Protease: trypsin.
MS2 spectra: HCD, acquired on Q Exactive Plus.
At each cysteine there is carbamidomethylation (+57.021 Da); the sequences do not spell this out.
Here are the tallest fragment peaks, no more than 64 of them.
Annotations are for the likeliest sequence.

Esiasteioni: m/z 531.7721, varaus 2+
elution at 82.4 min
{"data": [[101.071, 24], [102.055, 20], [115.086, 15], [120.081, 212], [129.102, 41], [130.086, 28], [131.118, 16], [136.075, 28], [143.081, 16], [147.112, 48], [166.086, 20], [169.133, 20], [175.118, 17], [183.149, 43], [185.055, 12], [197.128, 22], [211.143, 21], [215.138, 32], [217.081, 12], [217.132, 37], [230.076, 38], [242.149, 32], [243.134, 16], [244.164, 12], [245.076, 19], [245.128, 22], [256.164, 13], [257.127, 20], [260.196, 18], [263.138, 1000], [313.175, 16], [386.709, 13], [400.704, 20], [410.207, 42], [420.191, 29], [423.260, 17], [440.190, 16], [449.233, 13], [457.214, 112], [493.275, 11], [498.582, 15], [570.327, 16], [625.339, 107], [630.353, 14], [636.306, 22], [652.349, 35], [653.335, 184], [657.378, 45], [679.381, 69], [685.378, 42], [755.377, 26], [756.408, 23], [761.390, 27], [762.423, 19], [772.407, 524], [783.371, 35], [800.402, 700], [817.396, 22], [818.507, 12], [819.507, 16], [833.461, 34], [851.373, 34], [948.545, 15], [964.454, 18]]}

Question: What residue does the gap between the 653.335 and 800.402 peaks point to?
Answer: The gap amounts to 147.067; the matching residue is phenylalanine (F) at residue mass 147.068.

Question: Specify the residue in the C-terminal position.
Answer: Residue: phenylalanine (F).

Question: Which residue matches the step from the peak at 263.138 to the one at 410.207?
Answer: The spacing of 147.069 matches phenylalanine (F), whose residue mass is 147.068.

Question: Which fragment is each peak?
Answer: y(1) +F at 166.086; y(2) +P at 263.138; y(3) +F at 410.207; y(6) +RPV at 762.423; y(7) +A at 833.461; b(2) +DN at 230.076; b(4) +AR at 457.214; b(6) +PV at 653.335; b(7) +F at 800.402; b(7)++ at 400.704; b(8)++ +P at 449.233; y(2)-H2O at 245.128; b(4)-NH3 at 440.190; b(6)-NH3 at 636.306; b(7)-NH3 at 783.371; a(6) at 625.339; a(7) at 772.407; internal-PV-CO at 169.133; internal-PV at 197.128; immonium F at 120.081

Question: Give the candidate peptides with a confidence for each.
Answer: DNARPVFPF [very strong]

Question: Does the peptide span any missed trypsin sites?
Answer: None present.

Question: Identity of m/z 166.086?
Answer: m/z 166.086 corresponds to y(1), i.e. the last residue (F), charge 1+.

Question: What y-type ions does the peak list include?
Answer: y1, y2, y3, y6 and y7.

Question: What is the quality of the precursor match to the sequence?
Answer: That is an error of +0.2 ppm, since the calculated m/z is 531.7720.